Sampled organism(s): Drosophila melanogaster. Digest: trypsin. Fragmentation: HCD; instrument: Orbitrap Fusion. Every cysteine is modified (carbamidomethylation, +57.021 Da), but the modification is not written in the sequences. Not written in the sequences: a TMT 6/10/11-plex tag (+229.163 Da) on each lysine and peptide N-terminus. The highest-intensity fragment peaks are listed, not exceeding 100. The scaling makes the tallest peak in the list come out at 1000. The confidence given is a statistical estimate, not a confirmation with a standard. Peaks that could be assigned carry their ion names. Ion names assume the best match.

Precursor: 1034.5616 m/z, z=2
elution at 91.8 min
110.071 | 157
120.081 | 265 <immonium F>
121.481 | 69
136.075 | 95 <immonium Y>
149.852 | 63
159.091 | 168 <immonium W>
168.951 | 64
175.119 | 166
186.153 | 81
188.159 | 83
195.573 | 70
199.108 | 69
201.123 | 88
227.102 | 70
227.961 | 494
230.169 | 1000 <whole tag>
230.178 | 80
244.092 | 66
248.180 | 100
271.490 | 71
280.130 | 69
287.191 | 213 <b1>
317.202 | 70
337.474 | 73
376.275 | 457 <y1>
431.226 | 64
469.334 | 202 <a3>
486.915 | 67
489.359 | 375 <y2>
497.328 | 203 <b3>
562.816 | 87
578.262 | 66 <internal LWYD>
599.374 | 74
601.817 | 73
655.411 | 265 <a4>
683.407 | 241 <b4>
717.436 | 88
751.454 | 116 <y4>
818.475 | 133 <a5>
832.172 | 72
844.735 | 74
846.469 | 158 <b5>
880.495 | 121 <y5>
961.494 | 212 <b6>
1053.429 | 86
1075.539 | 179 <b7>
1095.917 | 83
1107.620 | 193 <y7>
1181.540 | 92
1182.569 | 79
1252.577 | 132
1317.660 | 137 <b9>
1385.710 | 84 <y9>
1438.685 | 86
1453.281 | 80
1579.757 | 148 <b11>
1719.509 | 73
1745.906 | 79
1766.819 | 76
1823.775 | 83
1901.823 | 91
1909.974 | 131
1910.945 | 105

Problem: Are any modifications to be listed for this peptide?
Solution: Nope.

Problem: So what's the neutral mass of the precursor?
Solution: 2067.109 Da, the result of (m/z minus 1.00728) times 2.

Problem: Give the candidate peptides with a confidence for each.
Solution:
  GPLWYDNIEFDLK - 0.99